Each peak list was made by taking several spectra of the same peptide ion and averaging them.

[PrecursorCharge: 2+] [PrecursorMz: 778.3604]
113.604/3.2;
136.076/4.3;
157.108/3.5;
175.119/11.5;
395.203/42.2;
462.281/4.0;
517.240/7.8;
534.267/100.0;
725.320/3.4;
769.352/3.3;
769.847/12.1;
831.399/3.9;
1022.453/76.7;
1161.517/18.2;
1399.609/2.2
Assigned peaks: y1 +R = 175.119, y3 +GY = 395.203, y6 +QSD = 725.320, y9 +PAE = 1022.453, y12 +VYD = 1399.609, b4 = 534.267, b7 +PAE = 831.399, b10 +QSD = 1161.517, y1-H2O = 157.108, b4-NH3 = 517.240, prec-H2O++ = 769.352, prec-NH3++ = 769.847, imm Y = 136.076
Top hit: RVYDPAEQSDGYR
Reliability: 0.90
Not ruled out: none found
Modifications: none | Chemical formula: C66H98N20O24 | Share of listed intensity explained: 98% | Cleavages seen: 5 of 12 | Protein match: Uncharacterized protein YeaO (yeaO, P76243) | Protein's organism: Escherichia coli | Residues the ladder does not order: V2-D4, P5-E7, Q8-D10, G11-Y12

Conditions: The sample was prepared from Escherichia coli. The fragments were produced by HCD.